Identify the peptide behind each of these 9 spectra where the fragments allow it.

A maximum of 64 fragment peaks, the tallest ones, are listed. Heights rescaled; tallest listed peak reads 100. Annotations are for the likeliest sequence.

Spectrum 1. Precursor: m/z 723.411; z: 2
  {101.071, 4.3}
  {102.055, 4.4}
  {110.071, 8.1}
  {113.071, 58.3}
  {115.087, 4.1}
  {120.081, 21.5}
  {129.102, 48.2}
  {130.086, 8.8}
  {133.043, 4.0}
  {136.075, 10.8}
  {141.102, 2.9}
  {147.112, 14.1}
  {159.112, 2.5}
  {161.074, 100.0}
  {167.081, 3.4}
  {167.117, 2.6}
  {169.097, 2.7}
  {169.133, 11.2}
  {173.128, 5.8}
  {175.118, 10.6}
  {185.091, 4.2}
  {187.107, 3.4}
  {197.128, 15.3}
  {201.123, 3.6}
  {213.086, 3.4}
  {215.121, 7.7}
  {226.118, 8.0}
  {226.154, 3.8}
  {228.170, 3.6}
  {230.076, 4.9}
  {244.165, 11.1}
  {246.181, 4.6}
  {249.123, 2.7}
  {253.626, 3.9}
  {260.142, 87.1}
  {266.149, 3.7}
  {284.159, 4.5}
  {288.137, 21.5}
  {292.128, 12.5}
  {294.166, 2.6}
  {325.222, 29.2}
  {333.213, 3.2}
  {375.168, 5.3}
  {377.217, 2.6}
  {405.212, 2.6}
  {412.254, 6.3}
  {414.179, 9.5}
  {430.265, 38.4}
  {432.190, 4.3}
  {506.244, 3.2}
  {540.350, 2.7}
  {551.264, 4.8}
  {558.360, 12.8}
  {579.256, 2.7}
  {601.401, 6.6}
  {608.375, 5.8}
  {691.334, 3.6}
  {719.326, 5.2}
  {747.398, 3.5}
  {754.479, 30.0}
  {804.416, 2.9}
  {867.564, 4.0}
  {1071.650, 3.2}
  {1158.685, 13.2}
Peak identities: 147.112 = y1 +K, 246.181 = y2 +V, 333.213 = y3 +S, 430.265 = y4 +P, 558.360 = y5 +K, 754.479 = y7 +PV, 867.564 = y8 +I, 1071.650 = y10 +GF, 1158.685 = y11 +S, 288.137 = b2 +(cam)-MV, 375.168 = b3 +S, 432.190 = b4 +G, 579.256 = b5 +F, 129.102 = y1-H2O, 130.086 = y1-NH3, 228.170 = y2-H2O, 412.254 = y4-H2O, 540.350 = y5-H2O, 414.179 = b4-H2O, 161.074 = a1, 260.142 = a2, 551.264 = a5, 159.112 = internal VS-CO, 167.081 = internal PS-H2O, 169.097 = internal VS-H2O, 169.133 = internal PV-CO, 185.091 = internal PS, 187.107 = internal VS, 197.128 = internal PV, 226.154 = internal KP, 266.149 = internal PSV-H2O, 284.159 = internal PSV, 292.128 = internal SGF, 325.222 = internal PVK, 405.212 = internal SGFI, 608.375 = internal PVKPSV, 120.081 = F immonium
Proposed peptide: (cam)-MVSGFIPVKPSVK
ID confidence: medium

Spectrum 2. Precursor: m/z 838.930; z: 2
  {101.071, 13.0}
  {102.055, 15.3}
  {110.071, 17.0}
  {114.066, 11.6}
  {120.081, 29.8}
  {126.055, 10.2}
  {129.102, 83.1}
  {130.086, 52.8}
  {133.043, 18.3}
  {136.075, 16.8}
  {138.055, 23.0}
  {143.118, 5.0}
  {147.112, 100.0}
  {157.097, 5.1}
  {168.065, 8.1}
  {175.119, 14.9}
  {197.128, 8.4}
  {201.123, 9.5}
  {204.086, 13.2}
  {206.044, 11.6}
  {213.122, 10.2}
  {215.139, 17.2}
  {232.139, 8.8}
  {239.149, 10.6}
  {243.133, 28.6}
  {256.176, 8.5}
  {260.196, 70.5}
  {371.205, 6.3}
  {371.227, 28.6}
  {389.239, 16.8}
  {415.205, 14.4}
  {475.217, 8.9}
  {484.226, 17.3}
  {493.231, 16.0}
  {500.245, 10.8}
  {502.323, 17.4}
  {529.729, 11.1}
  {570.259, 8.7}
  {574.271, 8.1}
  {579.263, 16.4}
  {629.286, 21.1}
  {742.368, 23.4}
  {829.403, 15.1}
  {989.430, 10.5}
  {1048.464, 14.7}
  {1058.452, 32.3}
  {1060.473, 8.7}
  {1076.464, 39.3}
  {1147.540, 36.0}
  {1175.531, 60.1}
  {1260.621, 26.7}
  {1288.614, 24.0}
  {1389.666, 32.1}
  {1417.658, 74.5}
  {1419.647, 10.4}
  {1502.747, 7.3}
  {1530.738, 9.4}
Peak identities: 147.112 = y1 +K, 260.196 = y2 +L, 389.239 = y3 +E, 502.323 = y4 +L, 256.176 = b2 +VR, 371.205 = b3 +D, 500.245 = b4 +E, 629.286 = b5 +E, 742.368 = b6 +L, 829.403 = b7 +S, 415.205 = b7^2, 989.430 = b8 +C(cam), 1076.464 = b9 +S, 1175.531 = b10 +V, 1288.614 = b11 +L, 1417.658 = b12 +E, 1530.738 = b13 +L, 129.102 = y1-H2O, 130.086 = y1-NH3, 371.227 = y3-H2O, 239.149 = b2-NH3, 1058.452 = b9-H2O, 529.729 = b9-H2O^2, 579.263 = b10-H2O^2, 1048.464 = a9, 1147.540 = a10, 1260.621 = a11, 1389.666 = a12, 1502.747 = a13, 201.123 = internal LS, 215.139 = internal EL-CO, 243.133 = internal EL, 102.055 = E immonium, 133.043 = C(cam) immonium
Proposed peptide: VRDEELSC(cam)SVLELK
ID confidence: high
Theoretical neutral mass: 1675.8451 Da; Explained intensity: 77%; Specificity: one end was not made by the enzyme

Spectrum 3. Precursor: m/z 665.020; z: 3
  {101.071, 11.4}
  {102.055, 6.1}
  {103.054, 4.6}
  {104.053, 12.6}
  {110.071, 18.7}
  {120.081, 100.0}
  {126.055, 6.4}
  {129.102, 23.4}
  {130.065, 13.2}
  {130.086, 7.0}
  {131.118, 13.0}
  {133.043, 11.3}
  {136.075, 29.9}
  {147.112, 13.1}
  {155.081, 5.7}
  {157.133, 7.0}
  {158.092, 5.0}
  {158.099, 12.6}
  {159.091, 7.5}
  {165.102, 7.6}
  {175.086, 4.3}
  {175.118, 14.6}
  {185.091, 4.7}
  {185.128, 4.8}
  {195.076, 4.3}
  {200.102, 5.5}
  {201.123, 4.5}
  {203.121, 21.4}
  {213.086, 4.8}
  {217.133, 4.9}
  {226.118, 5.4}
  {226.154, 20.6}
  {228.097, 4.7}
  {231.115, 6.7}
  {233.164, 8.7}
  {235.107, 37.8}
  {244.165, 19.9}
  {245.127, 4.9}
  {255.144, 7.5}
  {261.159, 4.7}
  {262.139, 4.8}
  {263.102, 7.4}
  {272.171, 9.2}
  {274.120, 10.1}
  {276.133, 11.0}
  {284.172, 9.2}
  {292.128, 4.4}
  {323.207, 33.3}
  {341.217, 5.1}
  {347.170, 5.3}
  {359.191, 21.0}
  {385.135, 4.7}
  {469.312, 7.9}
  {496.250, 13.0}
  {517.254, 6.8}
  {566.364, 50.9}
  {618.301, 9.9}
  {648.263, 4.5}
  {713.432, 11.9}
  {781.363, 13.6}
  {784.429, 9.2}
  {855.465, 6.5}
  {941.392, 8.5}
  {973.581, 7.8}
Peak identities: 147.112 = y1 +K, 244.165 = y2 +P, 469.312 = y4 +PK, 566.364 = y5 +P, 713.432 = y6 +F, 973.581 = y8 +FI, 274.120 = b2 +IC(cam), 648.263 = b6, 129.102 = y1-H2O, 130.086 = y1-NH3, 226.154 = y2-H2O, 347.170 = a3, 323.207 = internal PPK, 102.055 = E immonium, 120.081 = F immonium, 133.043 = C(cam) immonium
Proposed peptide: IC(cam)TGSEVSSVFIFPPKPK
ID confidence: fairly high
Theoretical neutral mass: 1992.0390 Da; Explained intensity: 42%; Specificity: one end was not made by the enzyme

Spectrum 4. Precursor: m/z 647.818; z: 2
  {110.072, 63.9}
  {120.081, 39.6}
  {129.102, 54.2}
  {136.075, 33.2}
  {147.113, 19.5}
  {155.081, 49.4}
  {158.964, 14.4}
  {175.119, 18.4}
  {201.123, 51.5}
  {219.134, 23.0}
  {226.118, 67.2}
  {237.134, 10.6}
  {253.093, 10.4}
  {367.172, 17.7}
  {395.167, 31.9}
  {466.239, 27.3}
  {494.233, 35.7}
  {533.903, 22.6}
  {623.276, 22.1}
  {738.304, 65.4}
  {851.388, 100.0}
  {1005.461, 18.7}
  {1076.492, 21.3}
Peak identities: 219.134 = y2 +LS, 395.167 = b4, 494.233 = b5 +V, 623.276 = b6 +E, 738.304 = b7 +D, 851.388 = b8 +L, 1005.461 = b10 +PG, 1076.492 = b11 +A, 201.123 = y2-H2O, 367.172 = a4, 466.239 = a5, 155.081 = internal PG, 226.118 = internal PGA, 237.134 = internal HV, 253.093 = internal DH, 110.072 = H immonium
Proposed peptide: AADHVEDLPGALS
ID confidence: high
Theoretical neutral mass: 1293.6201 Da; Explained intensity: 75%; Specificity: one end was not made by the enzyme

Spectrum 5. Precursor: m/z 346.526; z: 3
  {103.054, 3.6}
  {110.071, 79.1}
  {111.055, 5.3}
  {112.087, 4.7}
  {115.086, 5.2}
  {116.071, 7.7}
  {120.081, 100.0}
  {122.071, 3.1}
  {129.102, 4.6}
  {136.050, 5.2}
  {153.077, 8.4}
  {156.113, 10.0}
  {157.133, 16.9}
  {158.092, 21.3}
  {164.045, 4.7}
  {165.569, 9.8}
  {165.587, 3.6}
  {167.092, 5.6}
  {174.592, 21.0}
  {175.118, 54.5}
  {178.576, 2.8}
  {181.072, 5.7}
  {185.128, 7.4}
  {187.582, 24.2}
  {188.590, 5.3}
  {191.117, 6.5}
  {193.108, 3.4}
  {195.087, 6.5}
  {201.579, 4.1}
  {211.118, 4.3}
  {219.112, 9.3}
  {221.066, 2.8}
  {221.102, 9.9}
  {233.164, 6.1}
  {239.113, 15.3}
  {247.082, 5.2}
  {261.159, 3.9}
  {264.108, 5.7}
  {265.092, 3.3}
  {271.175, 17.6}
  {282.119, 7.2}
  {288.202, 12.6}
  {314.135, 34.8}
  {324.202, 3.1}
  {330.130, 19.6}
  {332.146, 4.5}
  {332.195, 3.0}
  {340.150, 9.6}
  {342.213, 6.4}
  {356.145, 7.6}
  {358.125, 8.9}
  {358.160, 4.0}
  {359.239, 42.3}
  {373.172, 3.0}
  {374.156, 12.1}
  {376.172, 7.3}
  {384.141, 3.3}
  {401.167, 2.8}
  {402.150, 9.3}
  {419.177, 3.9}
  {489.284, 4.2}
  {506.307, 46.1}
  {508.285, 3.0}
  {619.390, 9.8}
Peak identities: 175.118 = y1 +R, 288.202 = y2 +L, 359.239 = y3 +A, 506.307 = y4 +F, 619.390 = y5 +L, 181.072 = b1 +(carb)-H, 282.119 = b2 +T, 419.177 = b3 +H, 158.092 = y1-NH3, 271.175 = y2-NH3, 342.213 = y3-NH3, 489.284 = y4-NH3, 264.108 = b2-H2O, 401.167 = b3-H2O, 153.077 = a1, 157.133 = internal AL-CO, 185.128 = internal AL, 191.117 = internal FA-CO, 211.118 = internal TH-CO, 219.112 = internal FA, 221.102 = internal TH-H2O, 233.164 = internal LF-CO, 239.113 = internal TH, 261.159 = internal LF, 332.195 = internal LFA, 110.071 = H immonium, 112.087 = R-NH3 immonium, 120.081 = F immonium
Proposed peptide: (carb)-HTHLFALR
ID confidence: fairly high
Theoretical neutral mass: 1036.5566 Da; Explained intensity: 65%

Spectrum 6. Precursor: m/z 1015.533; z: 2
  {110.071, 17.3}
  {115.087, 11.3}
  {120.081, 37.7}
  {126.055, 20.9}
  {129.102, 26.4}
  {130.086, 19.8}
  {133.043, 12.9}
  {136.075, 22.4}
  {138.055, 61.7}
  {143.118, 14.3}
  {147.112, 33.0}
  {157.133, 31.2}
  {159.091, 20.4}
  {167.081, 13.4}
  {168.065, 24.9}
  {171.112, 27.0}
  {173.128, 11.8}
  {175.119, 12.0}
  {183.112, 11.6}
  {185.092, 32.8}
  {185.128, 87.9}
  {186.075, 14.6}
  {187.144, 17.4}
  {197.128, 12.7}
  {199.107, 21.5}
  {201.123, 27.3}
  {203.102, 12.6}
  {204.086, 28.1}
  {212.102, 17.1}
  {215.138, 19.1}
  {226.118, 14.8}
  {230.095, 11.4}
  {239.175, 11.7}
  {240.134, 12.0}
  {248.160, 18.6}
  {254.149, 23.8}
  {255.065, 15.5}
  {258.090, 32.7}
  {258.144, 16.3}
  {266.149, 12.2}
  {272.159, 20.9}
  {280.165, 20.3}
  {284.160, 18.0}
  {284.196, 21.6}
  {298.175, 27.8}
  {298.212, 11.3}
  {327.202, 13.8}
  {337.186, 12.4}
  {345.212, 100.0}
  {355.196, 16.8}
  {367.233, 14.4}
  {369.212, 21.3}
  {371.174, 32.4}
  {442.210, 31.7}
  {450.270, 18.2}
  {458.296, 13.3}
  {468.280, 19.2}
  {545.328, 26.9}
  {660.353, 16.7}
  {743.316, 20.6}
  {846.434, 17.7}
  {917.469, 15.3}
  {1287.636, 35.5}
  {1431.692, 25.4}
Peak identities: 147.112 = y1 +K, 248.160 = y2 +T, 345.212 = y3 +P, 458.296 = y4 +L, 545.328 = y5 +S, 660.353 = y6 +D, 846.434 = y7 +W, 917.469 = y8 +A, 1287.636 = y11 +PC(cam)L, 1431.692 = y13 +GS, 185.128 = b2 +LA, 284.196 = b3 +V, 129.102 = y1-H2O, 130.086 = y1-NH3, 327.202 = y3-H2O, 367.233 = b4-H2O, 468.280 = b5-H2O, 157.133 = a2, 240.134 = internal LGS-H2O, 254.149 = internal AVT-H2O, 258.144 = internal LGS, 272.159 = internal AVT, 280.165 = internal SLP-H2O, 298.175 = internal SLP, 355.196 = internal LGSP, 371.174 = internal PC(cam)L, 442.210 = internal PC(cam)LA, 743.316 = internal PC(cam)LAWD, 133.043 = C(cam) immonium, 159.091 = W immonium
Proposed peptide: LAVTTLGSPC(cam)LAWDSLPTK
ID confidence: high
Theoretical neutral mass: 2029.0554 Da; Explained intensity: 54%; Specificity: one end was not made by the enzyme

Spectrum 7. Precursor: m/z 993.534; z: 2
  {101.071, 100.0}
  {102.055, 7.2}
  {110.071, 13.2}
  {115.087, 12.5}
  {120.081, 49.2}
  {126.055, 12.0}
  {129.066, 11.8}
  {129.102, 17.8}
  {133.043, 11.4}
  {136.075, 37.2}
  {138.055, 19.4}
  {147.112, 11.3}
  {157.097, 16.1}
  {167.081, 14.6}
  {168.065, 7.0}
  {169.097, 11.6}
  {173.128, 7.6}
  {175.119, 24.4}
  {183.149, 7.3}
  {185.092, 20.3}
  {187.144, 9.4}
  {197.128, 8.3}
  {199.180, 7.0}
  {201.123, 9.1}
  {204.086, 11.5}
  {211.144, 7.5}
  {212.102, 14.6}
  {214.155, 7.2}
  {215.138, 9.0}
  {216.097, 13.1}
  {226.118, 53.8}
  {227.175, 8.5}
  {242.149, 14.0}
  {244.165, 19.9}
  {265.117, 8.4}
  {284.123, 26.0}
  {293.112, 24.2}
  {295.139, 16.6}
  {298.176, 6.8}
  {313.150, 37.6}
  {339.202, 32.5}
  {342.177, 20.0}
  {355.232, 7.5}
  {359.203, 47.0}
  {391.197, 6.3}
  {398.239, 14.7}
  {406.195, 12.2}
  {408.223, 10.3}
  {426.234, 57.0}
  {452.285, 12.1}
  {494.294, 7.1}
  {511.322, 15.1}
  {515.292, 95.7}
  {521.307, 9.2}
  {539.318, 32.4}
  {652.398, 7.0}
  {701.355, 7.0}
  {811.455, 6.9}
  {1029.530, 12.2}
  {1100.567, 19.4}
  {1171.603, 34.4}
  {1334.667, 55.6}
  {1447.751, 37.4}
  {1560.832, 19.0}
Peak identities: 175.119 = y1 +R, 1171.603 = y12, 1334.667 = y13 +Y, 1447.751 = y14 +I, 1560.832 = y15 +L, 185.092 = b2 +SP, 313.150 = b3 +Q, 426.234 = b4 +L, 539.318 = b5 +L, 652.398 = b6 +I, 167.081 = b2-H2O, 295.139 = b3-H2O, 408.223 = b4-H2O, 521.307 = b5-H2O, 157.097 = a2, 398.239 = a4, 511.322 = a5, 216.097 = internal ASG, 339.202 = internal PQL, 355.232 = internal QLL, 452.285 = internal PQLL, 101.071 = Q immonium, 136.075 = Y immonium
Proposed peptide: SPQLLIYQISN(-nh3)LASGVSGR
ID confidence: very low
Not ruled out: SPQLLIYQ(-nh3)ISNLASGVSGR (very low)

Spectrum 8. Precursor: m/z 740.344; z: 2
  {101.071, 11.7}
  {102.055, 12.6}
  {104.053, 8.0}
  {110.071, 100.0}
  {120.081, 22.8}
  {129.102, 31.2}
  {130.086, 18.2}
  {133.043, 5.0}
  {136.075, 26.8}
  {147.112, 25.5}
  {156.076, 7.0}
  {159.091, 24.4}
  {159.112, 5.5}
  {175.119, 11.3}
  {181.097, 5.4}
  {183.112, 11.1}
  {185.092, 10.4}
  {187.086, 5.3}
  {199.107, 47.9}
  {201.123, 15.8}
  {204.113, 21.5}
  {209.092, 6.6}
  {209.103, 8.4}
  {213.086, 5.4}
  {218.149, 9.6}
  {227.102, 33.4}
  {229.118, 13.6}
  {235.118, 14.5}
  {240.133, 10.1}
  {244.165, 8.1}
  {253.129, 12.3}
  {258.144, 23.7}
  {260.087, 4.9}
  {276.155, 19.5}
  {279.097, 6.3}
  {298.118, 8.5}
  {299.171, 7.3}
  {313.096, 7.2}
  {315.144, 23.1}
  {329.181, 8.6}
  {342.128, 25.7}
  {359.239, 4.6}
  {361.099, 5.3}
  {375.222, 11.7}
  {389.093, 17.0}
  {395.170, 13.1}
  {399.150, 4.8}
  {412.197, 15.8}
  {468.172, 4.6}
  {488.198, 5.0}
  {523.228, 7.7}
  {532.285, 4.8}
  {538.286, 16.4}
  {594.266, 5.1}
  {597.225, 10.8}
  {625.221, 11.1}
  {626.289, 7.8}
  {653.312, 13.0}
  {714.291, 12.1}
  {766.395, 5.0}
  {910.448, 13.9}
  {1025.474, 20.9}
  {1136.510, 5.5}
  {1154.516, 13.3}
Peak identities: 147.112 = y1 +K, 276.155 = y2 +E, 375.222 = y3 +V, 538.286 = y4 +Y, 653.312 = y5 +D, 766.395 = y6 +L, 910.448 = y8 +GS, 1025.474 = y9 +D, 1154.516 = y10 +E, 626.289 = y11^2 +P, 229.118 = b2 +ID, 714.291 = b7, 129.102 = y1-H2O, 130.086 = y1-NH3, 258.144 = y2-H2O, 1136.510 = y10-H2O, 201.123 = a2, 260.087 = internal DGS, 342.128 = internal DPE, 399.150 = internal PEDG, 102.055 = E immonium, 136.075 = Y immonium
Proposed peptide: IDPEDGSLDYVEK
ID confidence: medium

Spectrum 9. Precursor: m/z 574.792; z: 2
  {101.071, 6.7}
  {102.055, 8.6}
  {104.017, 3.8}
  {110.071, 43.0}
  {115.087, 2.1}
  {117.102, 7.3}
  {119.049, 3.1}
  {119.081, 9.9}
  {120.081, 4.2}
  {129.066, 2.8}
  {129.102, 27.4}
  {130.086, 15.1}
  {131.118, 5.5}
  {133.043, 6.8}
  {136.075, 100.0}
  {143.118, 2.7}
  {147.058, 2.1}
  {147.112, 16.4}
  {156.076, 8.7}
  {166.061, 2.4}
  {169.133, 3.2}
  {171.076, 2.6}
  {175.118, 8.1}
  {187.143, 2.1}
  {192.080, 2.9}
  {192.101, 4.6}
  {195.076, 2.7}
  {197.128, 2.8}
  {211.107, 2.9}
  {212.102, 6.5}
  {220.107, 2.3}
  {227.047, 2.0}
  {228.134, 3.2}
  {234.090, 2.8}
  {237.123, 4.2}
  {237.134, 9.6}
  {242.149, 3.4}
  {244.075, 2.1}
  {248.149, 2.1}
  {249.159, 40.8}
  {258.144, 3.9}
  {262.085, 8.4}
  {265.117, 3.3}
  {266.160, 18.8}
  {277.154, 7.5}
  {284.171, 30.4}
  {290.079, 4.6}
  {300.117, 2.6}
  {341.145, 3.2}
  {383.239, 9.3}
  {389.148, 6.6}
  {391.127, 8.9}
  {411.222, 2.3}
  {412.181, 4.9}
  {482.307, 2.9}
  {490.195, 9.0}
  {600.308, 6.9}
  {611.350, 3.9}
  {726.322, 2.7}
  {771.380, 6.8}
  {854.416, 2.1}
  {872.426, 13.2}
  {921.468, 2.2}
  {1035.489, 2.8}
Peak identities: 147.112 = y1 +K, 284.171 = y2 +H, 383.239 = y3 +V, 482.307 = y4 +V, 611.350 = y5 +E, 771.380 = y6 +C(cam), 872.426 = y7 +T, 1035.489 = y8 +Y, 277.154 = b2 +LY, 129.102 = y1-H2O, 130.086 = y1-NH3, 266.160 = y2-H2O, 854.416 = y7-H2O, 249.159 = a2, 234.090 = internal TC(cam)-CO, 237.123 = internal YT-CO, 237.134 = internal VH, 244.075 = internal TC(cam)-H2O, 262.085 = internal TC(cam), 265.117 = internal YT, 290.079 = internal C(cam)E, 389.148 = internal C(cam)EV, 391.127 = internal TC(cam)E, 490.195 = internal TC(cam)EV, 102.055 = E immonium, 110.071 = H immonium, 133.043 = C(cam) immonium, 136.075 = Y immonium
Proposed peptide: LYTC(cam)EVVHK
ID confidence: high
Theoretical neutral mass: 1147.5696 Da; Explained intensity: 75%; Specificity: one end was not made by the enzyme

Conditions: The specimen is from Rattus norvegicus. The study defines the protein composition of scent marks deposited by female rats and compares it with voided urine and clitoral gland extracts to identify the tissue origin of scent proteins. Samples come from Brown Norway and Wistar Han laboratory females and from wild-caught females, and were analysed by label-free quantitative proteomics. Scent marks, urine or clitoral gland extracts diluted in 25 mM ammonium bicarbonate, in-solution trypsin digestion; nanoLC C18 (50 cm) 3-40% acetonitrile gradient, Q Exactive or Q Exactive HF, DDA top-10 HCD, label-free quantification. Proteolytic enzyme: trypsin.